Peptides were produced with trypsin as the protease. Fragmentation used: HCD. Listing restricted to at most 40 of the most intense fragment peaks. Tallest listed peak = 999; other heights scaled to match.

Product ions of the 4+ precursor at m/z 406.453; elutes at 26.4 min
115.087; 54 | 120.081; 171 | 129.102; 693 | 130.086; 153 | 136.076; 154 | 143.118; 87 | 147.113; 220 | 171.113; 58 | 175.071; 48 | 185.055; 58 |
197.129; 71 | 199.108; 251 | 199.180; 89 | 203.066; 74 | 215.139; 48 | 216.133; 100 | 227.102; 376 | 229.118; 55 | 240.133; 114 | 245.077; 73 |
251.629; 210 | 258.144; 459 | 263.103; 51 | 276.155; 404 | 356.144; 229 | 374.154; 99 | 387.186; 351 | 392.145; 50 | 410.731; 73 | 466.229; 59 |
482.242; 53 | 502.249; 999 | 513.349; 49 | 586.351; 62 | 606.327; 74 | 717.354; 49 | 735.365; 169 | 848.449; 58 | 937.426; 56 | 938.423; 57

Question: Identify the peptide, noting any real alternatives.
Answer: SKKFDEIDSAPEEK
Estimated probability: 0.99

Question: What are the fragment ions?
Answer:
120.081: F immonium
129.102: y1-H2O
130.086: y1-NH3
147.113: y1
175.071: DS-CO internal
185.055: DS-H2O internal
199.108: b2-NH3
203.066: DS internal
216.133: b2
227.102: PE internal
229.118: ID internal
245.077: DE internal
251.629: y4 2+
258.144: y2-H2O
263.103: FD internal
276.155: y2
356.144: PEE internal
387.186: y3-H2O
392.145: FDE internal
482.242: b8 2+
502.249: y4
606.327: b5
717.354: b6-H2O
735.365: b6
848.449: b7